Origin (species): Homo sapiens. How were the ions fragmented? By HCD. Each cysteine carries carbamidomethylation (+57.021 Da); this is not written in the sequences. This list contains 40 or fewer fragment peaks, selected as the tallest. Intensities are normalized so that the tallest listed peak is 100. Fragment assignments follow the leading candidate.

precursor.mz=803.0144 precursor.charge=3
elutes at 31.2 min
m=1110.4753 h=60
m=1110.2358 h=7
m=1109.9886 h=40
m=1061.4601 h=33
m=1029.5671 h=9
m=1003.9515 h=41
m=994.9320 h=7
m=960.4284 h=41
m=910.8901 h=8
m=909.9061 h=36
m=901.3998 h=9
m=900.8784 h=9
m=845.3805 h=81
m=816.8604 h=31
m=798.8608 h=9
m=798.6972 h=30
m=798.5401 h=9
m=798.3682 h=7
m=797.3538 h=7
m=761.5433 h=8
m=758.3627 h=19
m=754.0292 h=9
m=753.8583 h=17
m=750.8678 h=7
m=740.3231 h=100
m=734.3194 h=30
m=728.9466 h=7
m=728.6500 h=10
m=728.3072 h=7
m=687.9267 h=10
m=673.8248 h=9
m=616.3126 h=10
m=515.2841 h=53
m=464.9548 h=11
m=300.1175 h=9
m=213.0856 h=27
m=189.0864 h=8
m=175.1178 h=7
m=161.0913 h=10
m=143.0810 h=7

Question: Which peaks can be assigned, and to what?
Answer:
* 175.1178 = y1
* 1029.5671 = y8
* 515.2841 = y8^2+
* 616.3126 = y10^2+
* 673.8248 = y11^2+
* 816.8604 = y14^2+
* 845.3805 = y15^2+
* 909.9061 = y16^2+
* 960.4284 = y17^2+
* 1003.9515 = y18^2+
* 1061.4601 = y19^2+
* 1109.9886 = y20^2+
* 740.3231 = y20^3+
* 189.0864 = b2
* 901.3998 = y16-17^2+
* 994.9320 = y18-18^2+
* 161.0913 = a2
* 797.3538 = p-17^3+
* 213.0856 = internal-PD
* 300.1175 = internal-PDS

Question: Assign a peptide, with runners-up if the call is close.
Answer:
1. STPDSTEGGNDDSDFRELHTAR [very high]